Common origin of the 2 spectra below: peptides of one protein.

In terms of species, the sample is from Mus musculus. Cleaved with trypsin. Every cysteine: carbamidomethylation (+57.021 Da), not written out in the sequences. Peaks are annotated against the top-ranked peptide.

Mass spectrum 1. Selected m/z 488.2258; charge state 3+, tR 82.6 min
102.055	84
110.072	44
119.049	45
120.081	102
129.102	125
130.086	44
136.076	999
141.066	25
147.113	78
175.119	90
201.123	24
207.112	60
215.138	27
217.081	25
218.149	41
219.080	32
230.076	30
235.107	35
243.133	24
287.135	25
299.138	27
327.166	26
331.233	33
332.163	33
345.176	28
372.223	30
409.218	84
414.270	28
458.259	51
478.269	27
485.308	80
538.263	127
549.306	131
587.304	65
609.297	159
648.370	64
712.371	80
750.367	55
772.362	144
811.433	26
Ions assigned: 175.119 y_1 +R, 409.218 y_3 +SF, 538.263 y_4 +E, 609.297 y_5 +A, 772.362 y_6 +Y, 287.135 b_3 +ANT, 207.112 int. YA-CO, 217.081 int. ES, 219.080 int. MS, 235.107 int. YA, 102.055 Imm-E, 120.081 Imm-F, 136.076 Imm-Y
Leading candidate: ANTMSSVYAESFR (prob. 99%)
Probable co-eluting peptide: KSEIEYYAM[Oxidation]LAK/3 at m/z 487.91, with 147.113 y_1, 218.149 y_2, 331.233 y_3, 345.176 b_3, 458.259 b_4, 478.269 y_4, 549.306 y_5, 587.304 b_5, 712.371 y_6, 750.367 b_6

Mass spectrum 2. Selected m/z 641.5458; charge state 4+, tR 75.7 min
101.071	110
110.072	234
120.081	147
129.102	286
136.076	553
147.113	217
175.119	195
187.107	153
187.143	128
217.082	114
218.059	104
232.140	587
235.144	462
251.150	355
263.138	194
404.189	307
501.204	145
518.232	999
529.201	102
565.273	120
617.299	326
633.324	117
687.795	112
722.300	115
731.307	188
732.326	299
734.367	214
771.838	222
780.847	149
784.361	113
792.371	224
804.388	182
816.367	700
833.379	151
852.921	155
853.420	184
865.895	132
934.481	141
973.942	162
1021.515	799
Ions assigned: 175.119 y_1 +R, 232.140 y_2 +G, 404.189 y_4 +GD, 518.232 y_5 +N, 617.299 y_6 +V, 732.326 y_7 +D, 833.379 y_8 +T, 251.150 b_2 +LH, 565.273 b_5 +GEQ, 687.795 b_12++, 731.307 b_13++ +S, 780.847 b_14++ +V, 816.367 b_15++ +A, 865.895 b_16++ +V, 973.942 b_18++ +TD, 501.204 y_5-NH3, 771.838 b_14-H2O++, 187.107 int. SV, 217.082 int. TD, 101.071 Imm-Q, 110.072 Imm-H, 120.081 Imm-F, 136.076 Imm-Y
Leading candidate: LHGEQM[Oxidation]ASYFGHSVAVTDVNGDGR (prob. 99%)

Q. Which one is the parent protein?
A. Integrin alpha-IIb (Itga2b, Q9QUM0).

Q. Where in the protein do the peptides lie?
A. ANTMSSVYAESFR (179-191), LHGEQMASYFGHSVAVTDVNGDGR (310-333).

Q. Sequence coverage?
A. The peptides include 37 of the 1033 residues of the protein (4%).